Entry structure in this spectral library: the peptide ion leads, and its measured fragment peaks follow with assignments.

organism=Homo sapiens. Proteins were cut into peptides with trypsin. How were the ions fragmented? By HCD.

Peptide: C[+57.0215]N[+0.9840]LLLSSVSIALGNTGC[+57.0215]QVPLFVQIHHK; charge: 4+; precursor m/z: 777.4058
199.18 9
201.12 10
213.16 10
230.09 9
258.09 18
276.07 30 b2
288.20 11
371.18 16
389.15 33 b3
502.23 17 b4
535.78 9
559.83 11 y9 2+
561.32 14
572.31 34
615.32 12 b5
662.38 11 y5
702.36 10 b6
718.39 9
728.40 23
731.44 10
746.36 10
757.90 12
758.40 18
761.45 11 y6
768.35 14
781.91 15 y13 2+
786.89 9
787.39 10
795.90 9
796.39 11
816.39 22
818.41 9
832.44 10 y14 2+
841.49 10
846.46 37
881.43 10
882.41 33
889.47 16 y15 2+
907.43 28
909.45 24 y16-NH3 2+
915.45 16
917.37 17
917.97 53 y16 2+
918.48 40
924.43 16
947.46 9
955.94 23
957.48 27 b9-H2O
966.00 10 y17-NH3 2+
974.52 32 y17 2+
981.48 12
990.57 12
998.51 9
1010.03 21 y18 2+
1012.49 19
1028.54 11
1031.54 38
1046.52 11
1080.45 10
1118.64 100 y9
1142.62 11
1144.59 15
1159.62 9 b11
1590.79 11
Conf.: 90%

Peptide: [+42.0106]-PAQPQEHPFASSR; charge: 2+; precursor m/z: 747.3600
101.07 8 imm Q
112.08 22 a1
123.28 2
126.94 2
137.11 5
138.08 2
139.46 2
143.73 2
165.10 3
165.89 1
183.11 13 a2
184.64 2
193.10 24 b2-H2O
200.29 2
211.11 26 b2
226.12 4 internal QP
228.13 11
235.84 2
287.37 2
293.16 3
307.62 2
311.17 7 a3
321.16 6 b3-H2O
335.66 2
339.17 36 b3
355.16 11 internal PQE
420.22 2 y4
477.23 2
492.21 4
509.43 2
514.47 2
516.42 2
550.13 2
564.31 2
567.29 3 y5
569.28 2 y10-H2O 2+
569.77 2 y10-NH3 2+
578.28 79 y10 2+
633.30 5 y11-H2O 2+
633.80 19 y11-NH3 2+
642.31 3 y11 2+
664.34 34 y6
690.19 2
693.32 3 b6
698.83 2
729.86 3
738.35 21 precursor-H2O 2+
801.40 18 y7
812.38 2
830.38 4 b7
905.40 2
930.44 12 y8
1001.26 2
1058.50 6 y9
1137.55 3 y10-H2O
1139.53 2
1146.86 2
1155.55 100 y10
1266.58 5 y11-NH3
1283.61 18 y11
1352.45 2
1354.64 10 y12
1414.90 2
1475.08 2
Conf.: 99%

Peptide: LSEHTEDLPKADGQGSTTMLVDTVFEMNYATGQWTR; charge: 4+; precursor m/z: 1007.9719
104.05 15 imm M
120.08 46 imm F
136.08 26 imm Y
169.10 12
175.12 20 y1
185.09 21
256.13 33
276.17 26 y2
277.12 29 internal FE
288.15 13
298.14 17
325.15 70
343.16 27
424.22 82
442.23 27
462.24 38 y3
525.26 15
535.29 16
539.31 64
543.28 64
590.30 16 y4
611.62 12
617.28 13
647.32 68 y5
705.00 19
735.90 17
737.41 88
737.70 13
748.37 75 y6
787.94 14
810.05 21
812.34 19 b7
819.41 91 y7
836.73 23
925.42 51 b8
934.43 19 b18 2+
935.52 32
982.46 40 y8
990.95 13 b19-H2O 2+
992.52 26
998.54 42
999.97 36
1000.45 39
1056.50 60 b20 2+
1070.82 12 b29 3+
1080.91 17
1096.51 44 y9
1106.03 23 b21 2+
1163.54 20 b22 2+
1205.06 29 b23-H2O 2+
1214.06 13 b23 2+
1227.55 35 y10
1253.32 12
1254.61 12
1255.09 20 b24-NH3 2+
1263.60 20 b24 2+
1337.65 16
1356.59 23 y11
1401.66 12 b26 2+
1470.80 24
1473.82 100
1486.65 18 y12-NH3
1503.66 38 y12
1574.87 29
Conf.: 99%